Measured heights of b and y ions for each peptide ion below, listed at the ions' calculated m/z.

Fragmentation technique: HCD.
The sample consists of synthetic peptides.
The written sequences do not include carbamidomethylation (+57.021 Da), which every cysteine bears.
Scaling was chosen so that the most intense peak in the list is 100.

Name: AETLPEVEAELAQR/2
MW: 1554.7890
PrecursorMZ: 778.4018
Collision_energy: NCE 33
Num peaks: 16
175.119 5 y1+
201.087 16 b2+
302.135 30 b3+
303.178 2 y2+
374.215 3 y3+
415.219 1 b4+
487.299 4 y4+
571.296 15 y10++
616.341 4 y5+
687.378 8 y6+
816.421 15 y7+
915.489 16 y8+
1044.532 8 y9+
1141.585 100 y10+
1254.669 3 y11+
1355.717 2 y12+

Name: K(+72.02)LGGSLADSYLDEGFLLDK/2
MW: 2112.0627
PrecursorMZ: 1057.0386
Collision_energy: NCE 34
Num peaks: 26
147.113 37 y1+
262.140 83 y2+
314.207 100 b2+
371.229 93 b3+
375.224 84 y3+
428.250 30 b4+
488.308 80 y4+
515.282 28 b5+
628.366 10 b6+
635.376 32 y5+
692.398 94 y6+
699.404 8 b7+
814.430 12 b8+
821.440 88 y7+
901.463 10 b9+
936.467 88 y8+
1049.551 66 y9+
1212.615 49 y10+
1292.637 6 b12+
1299.647 74 y11+
1414.674 71 y12+
1485.711 79 y13+
1598.795 22 y14+
1685.827 17 y15+
1742.848 10 y16+
1799.870 60 y17+

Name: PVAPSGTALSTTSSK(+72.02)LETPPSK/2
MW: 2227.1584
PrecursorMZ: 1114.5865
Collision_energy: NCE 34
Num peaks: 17
147.113 5 y1+
197.128 26 b2+
268.166 13 b3+
331.198 17 y3+
428.250 100 y4+
509.272 8 b6+
529.298 16 y5+
658.341 5 y6+
771.425 6 y7+
1016.526 8 y20++
1058.573 7 y9+
1145.605 5 y10+
1246.652 6 y11+
1434.732 14 y13+
1547.816 8 y14+
1618.853 5 y15+
1961.007 5 y19+

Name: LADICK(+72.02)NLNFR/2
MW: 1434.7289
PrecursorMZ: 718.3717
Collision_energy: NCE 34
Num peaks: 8
175.119 86 y1+
185.128 38 b2+
300.155 100 b3+
322.187 23 y2+
436.230 27 y3+
549.314 21 y4+
663.357 57 y5+
863.473 71 y6+

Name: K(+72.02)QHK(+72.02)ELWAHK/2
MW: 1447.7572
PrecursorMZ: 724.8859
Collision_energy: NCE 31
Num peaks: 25
147.113 40 y1+
284.172 100 y2+
329.182 37 b2+
355.209 38 y3+
398.203 4 b5++
454.745 2 b6++
466.241 39 b3+
492.269 3 y7++
541.288 24 y4+
547.785 10 b7++
560.799 77 y8++
583.304 7 b8++
624.828 5 y9++
651.833 16 b9++
654.372 23 y5+
666.357 18 b4+
783.415 19 y6+
795.400 32 b5+
908.484 46 b6+
983.531 33 y7+
1094.563 28 b7+
1120.590 65 y8+
1165.600 58 b8+
1248.648 1 y9+
1302.659 5 b9+

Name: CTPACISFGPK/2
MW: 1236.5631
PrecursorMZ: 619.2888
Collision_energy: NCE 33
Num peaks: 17
147.113 4 y1+
244.166 5 y2+
262.086 15 b2+
301.187 11 y3+
359.138 1 b3+
404.705 2 y7++
430.175 1 b4+
440.223 1 y8++
448.255 10 y4+
488.750 34 y9++
535.287 21 y5+
539.273 2 y10++
648.372 13 y6+
808.402 35 y7+
879.439 32 y8+
976.492 100 y9+
1077.540 2 y10+

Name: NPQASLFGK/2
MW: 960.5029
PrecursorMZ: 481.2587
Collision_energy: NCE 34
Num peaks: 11
147.113 78 y1+
204.134 81 y2+
212.103 16 b2+
340.162 11 b3+
351.203 71 y3+
411.199 3 b4+
424.237 50 y8++
464.287 29 y4+
551.319 44 y5+
622.356 100 y6+
750.414 29 y7+